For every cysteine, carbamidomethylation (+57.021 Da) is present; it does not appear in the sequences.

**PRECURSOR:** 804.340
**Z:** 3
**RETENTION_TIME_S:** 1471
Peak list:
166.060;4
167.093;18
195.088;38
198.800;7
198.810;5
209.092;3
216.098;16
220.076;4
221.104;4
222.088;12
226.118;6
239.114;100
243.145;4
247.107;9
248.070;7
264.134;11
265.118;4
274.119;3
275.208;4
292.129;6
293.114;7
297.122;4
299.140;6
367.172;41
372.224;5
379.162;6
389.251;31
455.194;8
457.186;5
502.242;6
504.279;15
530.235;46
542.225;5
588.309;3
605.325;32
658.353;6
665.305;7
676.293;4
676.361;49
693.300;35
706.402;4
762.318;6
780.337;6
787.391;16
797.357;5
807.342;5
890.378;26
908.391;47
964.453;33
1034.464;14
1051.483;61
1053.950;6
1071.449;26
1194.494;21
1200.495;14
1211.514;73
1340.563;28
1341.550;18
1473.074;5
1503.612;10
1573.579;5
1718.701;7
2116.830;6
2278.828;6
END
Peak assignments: 275.21 y2 +KK, 389.25 y3 +N, 504.28 y4 +D, 605.33 y5 +T, 676.36 y6 +A, 964.45 y8 +CQ, 1051.48 y9 +S, 1211.51 y10 +C, 1340.56 y11 +E, 1503.61 y12 +Y, 1718.70 y14 +SQ, 239.11 b2 +TH, 367.17 b3 +Q, 530.24 b4 +Y, 693.30 b5 +Y, 780.34 b6 +S, 908.39 b7 +Q, 1071.45 b8 +Y, 1200.50 b9 +E, 372.22 y3-NH3, 658.35 y6-H2O, 787.39 y7-NH3, 1034.46 y9-NH3, 1194.49 y10-NH3, 807.34 y13-H2O++, 221.10 b2-H2O, 762.32 b6-H2O, 890.38 b7-H2O, 502.24 a4, 665.31 a5, 216.10 int(SQ), 220.08 int(CS-CO), 243.15 int(NK), 248.07 int(CS), 264.13 int(QY-CO), 265.12 int(YE-CO), 292.13 int(QY), 293.11 int(YE), 379.16 int(YSQ), 455.19 int(QYY), 542.23 int(QYYS)
Best candidate: THQYYSQYECSCQATDNKK
Confidence in the match: secure
PTMs: only the fixed ones
Theoretical neutral mass: 2409.9954 Da
Explained intensity: 82%
Bond coverage: 15 of 18
Observed mass: 2409.998 Da
Order not fixed by the main ion series: T1-H2, C12-Q13

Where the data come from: The specimen is from Schistosoma mansoni. Sample conditions: material: esophageal fragment; time: adult, 45 days after mouse infection. Digestion of the proteins employed trypsin.